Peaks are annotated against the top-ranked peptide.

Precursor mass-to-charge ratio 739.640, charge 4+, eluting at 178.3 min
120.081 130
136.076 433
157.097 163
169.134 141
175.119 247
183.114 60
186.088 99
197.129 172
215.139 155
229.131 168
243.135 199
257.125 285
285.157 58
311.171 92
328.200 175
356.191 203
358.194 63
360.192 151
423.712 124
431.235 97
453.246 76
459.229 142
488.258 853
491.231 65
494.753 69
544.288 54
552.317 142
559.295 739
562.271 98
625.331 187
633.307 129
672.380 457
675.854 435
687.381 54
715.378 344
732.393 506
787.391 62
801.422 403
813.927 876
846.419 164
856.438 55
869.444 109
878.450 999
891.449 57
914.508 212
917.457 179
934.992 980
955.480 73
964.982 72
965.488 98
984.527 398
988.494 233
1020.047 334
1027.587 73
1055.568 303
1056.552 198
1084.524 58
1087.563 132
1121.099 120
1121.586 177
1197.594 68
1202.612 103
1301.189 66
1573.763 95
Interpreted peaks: none made
Candidates, best first: unassigned
Observed mass: 2954.531 Da

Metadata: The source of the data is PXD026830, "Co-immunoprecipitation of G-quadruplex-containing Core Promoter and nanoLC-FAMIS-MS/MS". The sample originates from Homo sapiens. Experimental condition: strain: HEK293T; material: nuclear extract; extract: pull-down with biotinylated G4-containing core promoter DNA; treatment: TMPyP4; dose: 20 µM. Proteins were cut into peptides with trypsin. Setup: Orbitrap Exploris 480, HCD.